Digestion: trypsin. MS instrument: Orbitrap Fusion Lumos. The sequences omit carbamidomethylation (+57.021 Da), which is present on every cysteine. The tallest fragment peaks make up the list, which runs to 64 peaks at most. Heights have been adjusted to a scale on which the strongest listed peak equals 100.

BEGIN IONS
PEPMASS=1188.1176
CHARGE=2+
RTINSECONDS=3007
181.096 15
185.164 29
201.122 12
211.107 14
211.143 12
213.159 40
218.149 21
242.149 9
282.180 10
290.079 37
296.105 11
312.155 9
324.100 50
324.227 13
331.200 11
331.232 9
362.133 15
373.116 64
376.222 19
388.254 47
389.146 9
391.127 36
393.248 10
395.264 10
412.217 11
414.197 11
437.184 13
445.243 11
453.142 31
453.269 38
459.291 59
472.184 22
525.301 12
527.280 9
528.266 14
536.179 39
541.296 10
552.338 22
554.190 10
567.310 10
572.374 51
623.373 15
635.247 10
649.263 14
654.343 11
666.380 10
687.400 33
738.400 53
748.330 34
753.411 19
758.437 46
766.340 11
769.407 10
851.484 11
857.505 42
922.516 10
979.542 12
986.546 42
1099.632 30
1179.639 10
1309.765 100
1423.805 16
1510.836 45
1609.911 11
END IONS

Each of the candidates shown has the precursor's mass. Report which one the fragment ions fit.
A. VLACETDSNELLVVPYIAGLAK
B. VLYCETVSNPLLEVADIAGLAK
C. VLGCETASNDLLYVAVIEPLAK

B, peptide VLYCETVSNPLLEVADIAGLAK. Matches (b and y ions) = 7 for A, 17 for B and 3 for C.

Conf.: 99%
Assigned peaks: y13 = 1309.765 | internal-CET-H2O = 373.116 | y5 = 459.291 | y6 = 572.374 | internal-YC = 324.100 | y4 = 388.254 | y8 = 758.437 | y15 = 1510.836 | y10 = 986.546 | y9 = 857.505 | b2 = 213.159 | internal-PLLE = 453.269 | internal-CE = 290.079 | internal-CET = 391.127 | b6-H2O = 748.330 | y7 = 687.400 | internal-YCE = 453.142 | y11 = 1099.632 | a2 = 185.164 | internal-PLLEV = 552.338 | y2 = 218.149 | b3 = 376.222 | y14 = 1423.805 | internal-PLLEVA = 623.373 | internal-LYC = 437.184 | internal-PLL = 324.227 | internal-PL = 211.143 | y2-NH3 = 201.122 | internal-YC-CO = 296.105 | internal-SNPL = 412.217 | b6 = 766.340 | y16 = 1609.911 | internal-YCET = 554.190 | y3 = 331.232 | internal-IAG = 242.149